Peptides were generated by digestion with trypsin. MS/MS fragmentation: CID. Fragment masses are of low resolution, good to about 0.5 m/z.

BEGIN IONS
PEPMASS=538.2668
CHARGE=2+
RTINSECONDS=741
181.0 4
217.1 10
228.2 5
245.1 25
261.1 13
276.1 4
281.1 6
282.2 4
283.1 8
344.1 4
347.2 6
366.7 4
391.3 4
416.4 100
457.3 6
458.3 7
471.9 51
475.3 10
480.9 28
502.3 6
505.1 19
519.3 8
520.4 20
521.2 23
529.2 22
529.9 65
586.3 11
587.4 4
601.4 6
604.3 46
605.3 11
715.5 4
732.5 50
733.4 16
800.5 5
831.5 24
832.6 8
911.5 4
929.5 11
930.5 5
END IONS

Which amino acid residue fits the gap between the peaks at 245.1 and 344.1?
The gap comes to 99.0. The residue that fits is valine (V), residue mass 99.1.

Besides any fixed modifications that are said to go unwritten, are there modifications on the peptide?
No modification to report.

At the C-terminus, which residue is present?
That is lysine (K).

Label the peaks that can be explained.
y2 276.1; y3 347.2; y4 475.3; y5 604.3; y6 732.5; y6^2 366.7; y7 831.5; y7^2 416.4; y8^2 480.9; b2 245.1; b3 344.1; b5 601.4; b7 800.5; b8 929.5; y4-18 457.3; y4-17 458.3; y5-18 586.3; y6-17 715.5; y8-18^2 471.9; b8-18 911.5; a2 217.1; prec-18^2 529.2; y5 iso1 605.3; y6 iso1 733.4; y7 iso1 832.6; b8 iso1 930.5

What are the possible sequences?
DEVKEQAEK
Confidence: 99%